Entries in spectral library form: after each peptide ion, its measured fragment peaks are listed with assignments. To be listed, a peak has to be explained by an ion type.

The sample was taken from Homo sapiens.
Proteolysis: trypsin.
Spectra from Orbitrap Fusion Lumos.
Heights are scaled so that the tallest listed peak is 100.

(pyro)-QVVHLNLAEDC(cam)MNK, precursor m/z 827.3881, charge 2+
147.112, 19 = y1
209.139, 6 = internal VH-CO
223.154, 8 = internal HL-CO
228.134, 5 = internal LN
237.135, 7 = internal VH
244.129, 10 = y2-NH3
251.150, 14 = internal HL
261.156, 45 = y2
276.065, 5 = internal DC(cam)
310.178, 6 = b3
392.196, 9 = y3
419.240, 47 = a4
447.235, 100 = b4
532.323, 13 = a5
552.227, 32 = y4
560.318, 31 = b5
667.256, 15 = y5
672.803, 22 = y11 2+
674.362, 38 = b6
787.444, 30 = b7
796.292, 16 = y6
858.483, 24 = b8
867.332, 29 = y7
980.417, 17 = y8
987.520, 19 = b9
1077.429, 12 = y9-NH3
1094.458, 61 = y9
1102.549, 33 = b10
1207.542, 42 = y10
1262.589, 23 = b11
How sure: very strong, 99%